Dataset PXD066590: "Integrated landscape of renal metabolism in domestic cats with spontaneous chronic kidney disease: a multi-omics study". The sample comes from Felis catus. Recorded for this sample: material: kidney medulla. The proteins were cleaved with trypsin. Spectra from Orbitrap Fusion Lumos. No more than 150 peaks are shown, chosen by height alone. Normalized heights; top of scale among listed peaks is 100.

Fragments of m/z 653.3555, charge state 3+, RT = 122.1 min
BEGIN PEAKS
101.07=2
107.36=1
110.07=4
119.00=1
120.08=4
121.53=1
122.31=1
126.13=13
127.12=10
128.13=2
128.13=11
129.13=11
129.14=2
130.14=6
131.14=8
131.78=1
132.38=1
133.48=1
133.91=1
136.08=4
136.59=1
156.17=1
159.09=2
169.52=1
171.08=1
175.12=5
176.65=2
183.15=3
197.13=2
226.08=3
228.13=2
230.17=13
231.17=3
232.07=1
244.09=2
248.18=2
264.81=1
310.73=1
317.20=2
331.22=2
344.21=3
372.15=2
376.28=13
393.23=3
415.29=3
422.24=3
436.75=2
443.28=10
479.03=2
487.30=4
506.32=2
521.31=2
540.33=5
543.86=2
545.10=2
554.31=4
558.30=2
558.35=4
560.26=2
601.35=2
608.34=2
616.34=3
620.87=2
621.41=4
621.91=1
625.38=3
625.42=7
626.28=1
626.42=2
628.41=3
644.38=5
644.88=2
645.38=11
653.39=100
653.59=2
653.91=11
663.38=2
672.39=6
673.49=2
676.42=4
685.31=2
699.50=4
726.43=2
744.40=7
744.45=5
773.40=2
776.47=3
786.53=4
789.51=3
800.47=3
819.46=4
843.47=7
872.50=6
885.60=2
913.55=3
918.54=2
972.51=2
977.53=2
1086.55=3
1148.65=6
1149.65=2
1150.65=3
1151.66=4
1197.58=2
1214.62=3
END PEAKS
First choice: [+229.1629]-TLNSVQNEVQEALQR
Est. probability: 0.99
Modifications: a TMT 6/10/11-plex tag on the N-terminus | Formula: C79[13C]4H141N24[15N]O29 | Share of listed intensity explained: 34% | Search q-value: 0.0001 | Protein: Nucleoprotein TPR (TPR, A0ABI7WAT2) | Position in protein: 1175-1189 | Order taken from the database: L2-N3, A12-Q14
Ion assignments: whole tag at 230.17; reporter ion at 126.13; b4 at 645.38; reporter ion at 129.13; reporter ion at 128.13; reporter ion at 127.12; reporter ion at 131.14; y6 at 744.40; y7 at 843.47; reporter ion at 130.14; b6 at 872.50; b3-H2O at 540.33; y1 at 175.12; b5 at 744.45; b3 at 558.35; y4 at 487.30; y9 at 1086.55; y5 at 616.34; y10 at 1214.62; whole tag isotope at 231.17; y7^2+ at 422.24; b5-H2O at 726.43; reporter ion at 129.14; y8 at 972.51; immonium Q at 101.07; y10-NH3 at 1197.58; b1 at 331.22; internal-QNE at 372.15; reporter ion at 128.13